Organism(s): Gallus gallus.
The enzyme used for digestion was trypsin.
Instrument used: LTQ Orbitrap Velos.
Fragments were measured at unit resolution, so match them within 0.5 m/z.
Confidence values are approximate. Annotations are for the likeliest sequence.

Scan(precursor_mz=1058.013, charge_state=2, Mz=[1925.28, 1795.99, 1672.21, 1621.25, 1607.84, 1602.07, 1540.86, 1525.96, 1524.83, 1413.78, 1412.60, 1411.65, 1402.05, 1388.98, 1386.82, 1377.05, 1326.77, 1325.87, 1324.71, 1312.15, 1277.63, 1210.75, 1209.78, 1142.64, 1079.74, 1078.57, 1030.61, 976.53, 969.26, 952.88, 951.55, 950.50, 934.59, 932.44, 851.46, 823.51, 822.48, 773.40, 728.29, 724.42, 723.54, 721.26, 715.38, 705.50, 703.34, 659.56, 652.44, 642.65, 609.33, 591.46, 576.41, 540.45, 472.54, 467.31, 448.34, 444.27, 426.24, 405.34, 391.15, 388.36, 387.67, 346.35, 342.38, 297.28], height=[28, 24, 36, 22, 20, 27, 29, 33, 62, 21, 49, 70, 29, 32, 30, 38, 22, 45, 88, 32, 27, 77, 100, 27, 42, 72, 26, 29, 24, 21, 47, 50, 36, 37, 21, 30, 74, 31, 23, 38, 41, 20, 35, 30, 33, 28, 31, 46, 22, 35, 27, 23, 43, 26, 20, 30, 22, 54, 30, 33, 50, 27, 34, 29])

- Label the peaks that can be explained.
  {"b3-H2O": 297.28, "b4-H2O": 426.24, "b4": 444.27, "y5": 576.41, "b5": 591.46, "y6": 723.54, "b7-H2O": 773.40, "y7": 822.48, "y7 M+1": 823.51, "y8": 950.50, "y9": 1078.57, "y9 M+1": 1079.74, "y10": 1209.78, "y10 M+1": 1210.75, "y11": 1324.71, "y11 M+1": 1325.87, "y12": 1411.65, "y12 M+1": 1412.60, "y13": 1524.83, "y13 M+1": 1525.96}

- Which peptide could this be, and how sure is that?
  SVQEFLSDMKQVFSNAER
Estimated probability: 99%

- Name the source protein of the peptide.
  Tyrosine-protein kinase BAZ1B (BAZ1B, A0A8V1AMK9), residues 1403 to 1420.

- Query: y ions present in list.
  y5, y6, y7, y8, y9, y10, y11, y12 and y13.